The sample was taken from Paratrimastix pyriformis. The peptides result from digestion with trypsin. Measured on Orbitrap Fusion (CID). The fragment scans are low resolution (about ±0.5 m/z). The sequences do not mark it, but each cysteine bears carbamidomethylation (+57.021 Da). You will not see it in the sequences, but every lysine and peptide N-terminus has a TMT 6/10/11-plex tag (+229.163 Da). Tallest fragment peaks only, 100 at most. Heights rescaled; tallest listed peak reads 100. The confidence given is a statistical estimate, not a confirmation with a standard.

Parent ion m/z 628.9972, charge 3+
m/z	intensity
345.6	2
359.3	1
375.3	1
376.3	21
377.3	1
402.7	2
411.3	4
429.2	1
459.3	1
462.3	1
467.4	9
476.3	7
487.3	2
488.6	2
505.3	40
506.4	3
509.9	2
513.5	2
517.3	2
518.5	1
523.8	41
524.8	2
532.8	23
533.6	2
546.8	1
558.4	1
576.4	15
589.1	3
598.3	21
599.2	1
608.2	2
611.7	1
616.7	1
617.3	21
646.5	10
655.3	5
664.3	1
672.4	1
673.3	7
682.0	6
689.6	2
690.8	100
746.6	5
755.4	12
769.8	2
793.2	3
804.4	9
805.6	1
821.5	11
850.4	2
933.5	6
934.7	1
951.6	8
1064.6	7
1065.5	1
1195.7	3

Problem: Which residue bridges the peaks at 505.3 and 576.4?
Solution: The residue mass of alanine (A) is 71.0, which matches the gap of 71.1.

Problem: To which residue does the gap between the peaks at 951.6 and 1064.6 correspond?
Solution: Gap 113.0: leucine or isoleucine (L/I), residue mass 113.1.

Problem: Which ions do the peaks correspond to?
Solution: 376.3 [y1], 505.3 [y2], 576.4 [y3], 821.5 [y5], 411.3 [y5++], 646.5 [b4], 951.6 [b7], 476.3 [b7++], 1064.6 [b8], 532.8 [b8++], 1195.7 [b9], 598.3 [b9++], 655.3 [b10++], 690.8 [b11++], 755.4 [b12++], 487.3 [y2-H2O], 673.3 [y4-NH3], 804.4 [y5-NH3], 933.5 [b7-H2O], 467.4 [b7-H2O++], 523.8 [b8-H2O++], 682.0 [b11-H2O++], 746.6 [b12-H2O++], 377.3 [y1 iso1], 506.4 [y2 iso1], 1065.5 [b8 iso1]

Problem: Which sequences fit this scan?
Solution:
1) DTAEFGTLMNAEK - 0.99

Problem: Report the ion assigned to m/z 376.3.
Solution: m/z: 376.3 | Ion: y1 | Description: the last residue (K), charge 1+